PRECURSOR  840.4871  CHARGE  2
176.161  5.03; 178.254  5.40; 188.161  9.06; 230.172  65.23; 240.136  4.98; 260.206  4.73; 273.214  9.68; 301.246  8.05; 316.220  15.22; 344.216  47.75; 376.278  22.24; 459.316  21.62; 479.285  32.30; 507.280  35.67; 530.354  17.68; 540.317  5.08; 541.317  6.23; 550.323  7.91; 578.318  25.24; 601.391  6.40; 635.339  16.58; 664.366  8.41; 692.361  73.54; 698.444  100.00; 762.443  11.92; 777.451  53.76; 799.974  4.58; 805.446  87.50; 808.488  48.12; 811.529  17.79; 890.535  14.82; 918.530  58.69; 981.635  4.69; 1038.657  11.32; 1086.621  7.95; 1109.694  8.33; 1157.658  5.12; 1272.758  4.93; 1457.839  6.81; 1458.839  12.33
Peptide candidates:
* [TMT6plex]-NYAGGIIPAAM[Oxidation]K[TMT6plex] (high, 99%)
Modified residues: a TMT 6/10/11-plex tag on the N-terminus, oxidation on M11 and a TMT 6/10/11-plex tag on K12
Formula: C70[13C]8H128N16[15N]2O20S
Cleavages seen: 10 of 11
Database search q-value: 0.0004
Precursor neutral mass: 1678.960 Da
Explained peaks: tag ion 230.172, int PAA 240.136, a1 316.220, b1 344.216, y1 376.278, y2-64 459.316, a2 479.285, b2 507.280, y3-64 530.354, a3 550.323, b3 578.318, y4-64 601.391, b4 635.339, a5 664.366, b5 692.361, y5-64 698.444, y5 762.443, a6 777.451, b6 805.446, prec-64^2 808.488, y6-64 811.529, a7 890.535, b7 918.530, y8-64 981.635, y9-64 1038.657, b9 1086.621, y10-64 1109.694, b10 1157.658, y11-64 1272.758

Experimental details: Species of origin: Desulfitobacterium hafniense DCB-2. Recorded for this sample: strain: DCB-2; material: cells; extract: OFF-Gel peptide fraction; fraction: 12. Digestion: trypsin. Data were collected with HCD fragmentation on Orbitrap Fusion Lumos.